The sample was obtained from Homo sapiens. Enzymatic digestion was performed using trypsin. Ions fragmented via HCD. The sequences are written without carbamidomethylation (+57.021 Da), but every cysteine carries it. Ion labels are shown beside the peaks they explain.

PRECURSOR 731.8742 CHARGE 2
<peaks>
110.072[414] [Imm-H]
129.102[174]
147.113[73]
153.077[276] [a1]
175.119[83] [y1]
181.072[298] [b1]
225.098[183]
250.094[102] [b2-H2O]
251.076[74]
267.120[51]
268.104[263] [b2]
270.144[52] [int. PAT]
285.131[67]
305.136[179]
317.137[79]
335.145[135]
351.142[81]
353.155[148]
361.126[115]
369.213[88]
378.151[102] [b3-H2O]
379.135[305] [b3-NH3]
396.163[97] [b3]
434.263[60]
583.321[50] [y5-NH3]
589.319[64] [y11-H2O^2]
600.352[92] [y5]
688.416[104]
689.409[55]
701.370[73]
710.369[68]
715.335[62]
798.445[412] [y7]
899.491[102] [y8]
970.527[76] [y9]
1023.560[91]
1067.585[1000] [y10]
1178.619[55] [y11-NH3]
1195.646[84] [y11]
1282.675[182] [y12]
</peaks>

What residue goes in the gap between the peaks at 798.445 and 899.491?
Gap 101.046: threonine (T), residue mass 101.048.

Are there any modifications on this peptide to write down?
Yes, it carries carbamylation on the N-terminus.

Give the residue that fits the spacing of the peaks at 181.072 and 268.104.
Gap of 87.032 observed, consistent with residue mass 87.032 for serine (S).

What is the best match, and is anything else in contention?
[+43.0058]-HSQPATPTPLQSR 0.99

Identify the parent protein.
PDZ and LIM domain protein 7 (PDLIM7, Q9NR12), residues 246 to 258.

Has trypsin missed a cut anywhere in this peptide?
Missed cleavages: none.

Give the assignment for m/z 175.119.
The ion at m/z 175.119 is y1, corresponding to the last residue (R), charge 1+.